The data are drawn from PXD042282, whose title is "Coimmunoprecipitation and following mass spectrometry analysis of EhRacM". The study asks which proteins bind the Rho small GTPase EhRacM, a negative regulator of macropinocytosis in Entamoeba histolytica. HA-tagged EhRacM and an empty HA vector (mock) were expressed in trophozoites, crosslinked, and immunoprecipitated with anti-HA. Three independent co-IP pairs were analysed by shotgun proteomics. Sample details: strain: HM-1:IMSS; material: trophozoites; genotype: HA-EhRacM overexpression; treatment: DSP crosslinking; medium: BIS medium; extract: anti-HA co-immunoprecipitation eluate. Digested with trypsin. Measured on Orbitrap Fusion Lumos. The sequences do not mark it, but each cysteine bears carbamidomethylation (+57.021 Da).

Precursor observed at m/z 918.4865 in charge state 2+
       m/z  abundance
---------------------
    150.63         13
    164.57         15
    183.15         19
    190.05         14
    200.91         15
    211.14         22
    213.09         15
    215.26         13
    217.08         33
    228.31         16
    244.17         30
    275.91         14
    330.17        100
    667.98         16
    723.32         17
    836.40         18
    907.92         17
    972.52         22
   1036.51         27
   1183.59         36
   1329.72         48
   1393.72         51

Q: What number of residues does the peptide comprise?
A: 16 amino acid residues.

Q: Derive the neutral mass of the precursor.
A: A neutral mass of 1834.958 Da follows from (m/z − 1.00728) × 2.

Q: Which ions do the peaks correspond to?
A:
internal LP-CO	183.15
internal LP	211.14
b2	217.08
y2	244.17
b3	330.17
y6	723.32
y7	836.40
y9-CH4SO	972.52
y9	1036.51
y10	1183.59
y12-CH4SO	1329.72
y12	1393.72

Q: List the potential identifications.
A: TDLLPLFSIIM[+15.9949]TACPK
ID confidence: confident

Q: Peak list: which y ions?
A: y2, y6, y7, y9, y10 and y12.

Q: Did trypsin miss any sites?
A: No.